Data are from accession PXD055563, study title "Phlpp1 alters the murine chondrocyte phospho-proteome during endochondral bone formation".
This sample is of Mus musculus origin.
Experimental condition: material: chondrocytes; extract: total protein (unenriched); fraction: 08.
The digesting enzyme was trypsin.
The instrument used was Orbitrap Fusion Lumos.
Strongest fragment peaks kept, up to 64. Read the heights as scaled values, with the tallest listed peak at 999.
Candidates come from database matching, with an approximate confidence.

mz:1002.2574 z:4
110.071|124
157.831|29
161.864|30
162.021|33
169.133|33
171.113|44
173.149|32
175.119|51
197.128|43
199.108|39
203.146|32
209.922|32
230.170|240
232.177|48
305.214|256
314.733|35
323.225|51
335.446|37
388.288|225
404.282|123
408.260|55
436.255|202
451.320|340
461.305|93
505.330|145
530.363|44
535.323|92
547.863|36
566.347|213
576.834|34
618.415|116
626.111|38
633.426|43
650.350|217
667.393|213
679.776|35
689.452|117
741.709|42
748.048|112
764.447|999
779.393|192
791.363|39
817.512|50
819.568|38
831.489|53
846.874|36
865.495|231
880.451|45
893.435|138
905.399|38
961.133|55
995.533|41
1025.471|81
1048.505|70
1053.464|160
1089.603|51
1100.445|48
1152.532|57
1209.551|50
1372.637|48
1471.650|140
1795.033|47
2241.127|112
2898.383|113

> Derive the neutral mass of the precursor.
4005.000 Da, from (m/z − 1.00728) × 4.

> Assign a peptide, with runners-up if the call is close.
(tmtpro)-MVDENC(cam)VGFDHTVK(tmtpro)PVSDMELETPTDK(tmtpro) (0.99)

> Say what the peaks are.
451.320 y1
566.347 y2
667.393 y3
764.447 y4
865.495 y5
436.255 b1
535.323 b2
650.350 b3
779.393 b4
893.435 b5
1053.464 b6
1152.532 b7
1209.551 b8
1471.650 b10
2241.127 b14
1089.603 y7-H2O
846.874 b12-NH3++
408.260 a1
1025.471 a6
169.133 internal PV-CO
171.113 internal TP-CO
197.128 internal PV
199.108 internal TP
530.363 internal K(tmtpro)P
633.426 internal TVK(tmtpro)
110.071 imm. H
305.214 intact tag

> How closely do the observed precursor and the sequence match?
+0.3 ppm, based on a calculated m/z of 1002.2571.

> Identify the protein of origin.
Multifunctional protein CAD (Cad, B2RQC6), residues 782 to 808.

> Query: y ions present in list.
y1, y2, y3, y4 and y5.

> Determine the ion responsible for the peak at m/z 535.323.
At m/z 535.323: b2, corresponding to the first 2 residues (MV), charge 1+.